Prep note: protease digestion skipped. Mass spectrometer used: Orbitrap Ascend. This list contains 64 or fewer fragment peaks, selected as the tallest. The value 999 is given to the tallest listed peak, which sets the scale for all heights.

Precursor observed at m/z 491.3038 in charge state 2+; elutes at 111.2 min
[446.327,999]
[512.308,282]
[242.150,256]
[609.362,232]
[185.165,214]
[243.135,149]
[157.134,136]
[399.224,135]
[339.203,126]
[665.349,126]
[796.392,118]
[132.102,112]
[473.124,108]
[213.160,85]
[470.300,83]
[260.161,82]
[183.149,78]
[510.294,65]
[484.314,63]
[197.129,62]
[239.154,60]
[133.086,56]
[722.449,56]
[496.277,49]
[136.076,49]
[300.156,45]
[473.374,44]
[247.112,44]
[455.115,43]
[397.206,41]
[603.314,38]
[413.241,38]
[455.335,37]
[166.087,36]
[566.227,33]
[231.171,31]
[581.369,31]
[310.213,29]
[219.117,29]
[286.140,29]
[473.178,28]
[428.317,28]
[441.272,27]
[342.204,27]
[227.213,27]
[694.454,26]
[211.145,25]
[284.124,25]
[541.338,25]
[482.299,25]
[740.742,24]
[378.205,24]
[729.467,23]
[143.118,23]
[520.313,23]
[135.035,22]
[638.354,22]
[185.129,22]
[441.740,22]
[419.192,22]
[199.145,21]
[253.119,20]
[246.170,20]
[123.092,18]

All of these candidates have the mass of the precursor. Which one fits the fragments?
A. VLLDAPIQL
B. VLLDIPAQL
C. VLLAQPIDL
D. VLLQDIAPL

A, VLLDAPIQL. b and y ions matched to peaks: 9 for A, 6 for B, 2 for C and 2 for D.

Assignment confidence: confident, 99%
Fragment annotation: 132.102 y1 | 185.165 a2 | 213.160 b2 | 242.150 y2-H2O | 243.135 y2-NH3 | 260.161 y2 | 284.124 internal DAP | 300.156 internal LDA | 339.203 internal PIQ | 342.204 internal LLD | 397.206 internal LDAP | 413.241 internal LLDA | 441.272 b4 | 470.300 y4 | 482.299 precursor-H2O²⁺ | 484.314 a5 | 512.308 b5 | 541.338 y5 | 581.369 a6 | 609.362 b6 | 638.354 y6-H2O | 694.454 a7 | 722.449 b7